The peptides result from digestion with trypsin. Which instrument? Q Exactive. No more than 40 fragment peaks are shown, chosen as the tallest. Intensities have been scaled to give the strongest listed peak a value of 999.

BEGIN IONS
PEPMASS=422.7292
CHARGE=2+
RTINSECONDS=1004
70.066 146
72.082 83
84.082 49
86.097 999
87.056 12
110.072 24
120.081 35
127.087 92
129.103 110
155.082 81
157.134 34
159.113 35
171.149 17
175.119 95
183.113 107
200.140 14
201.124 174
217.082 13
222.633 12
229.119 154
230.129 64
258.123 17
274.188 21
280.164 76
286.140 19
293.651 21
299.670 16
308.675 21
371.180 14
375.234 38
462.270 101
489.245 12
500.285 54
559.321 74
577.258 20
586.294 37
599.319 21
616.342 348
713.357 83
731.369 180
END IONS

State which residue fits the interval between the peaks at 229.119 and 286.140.
Delta = 57.021; match: glycine (G) (residue mass 57.021).

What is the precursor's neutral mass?
Evaluating 2 × (m/z − 1.00728) gives 843.444 Da.

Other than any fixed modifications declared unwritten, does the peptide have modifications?
No, there is none to report.

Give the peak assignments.
y1 +R (175.119), y2 +V (274.188), y3 +T (375.234), y4 +S (462.270), y5 +P (559.321), y5(2+) (280.164), y6 +G (616.342), y6(2+) (308.675), y7 +D (731.369), b2 +LD (229.119), b3 +G (286.140), y4-H2O(2+) (222.633), y6-NH3 (599.319), y6-H2O(2+) (299.670), y7-H2O (713.357), a2 (201.124), internal GP-CO (127.087), internal GP (155.082), imm P (70.066), imm V (72.082), imm L/I (86.097)

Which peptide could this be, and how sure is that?
#1 LDGPSTVR	very high

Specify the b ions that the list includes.
b2 and b3.

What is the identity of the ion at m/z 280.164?
At m/z 280.164 the ion is y5(2+), which denotes the last 5 residues (PSTVR), charge 2+.

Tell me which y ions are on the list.
y1, y2, y3, y4, y5, y6 and y7.

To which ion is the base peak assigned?
You are looking at imm L/I at m/z 86.097, which corresponds to the immonium ion of leucine or isoleucine.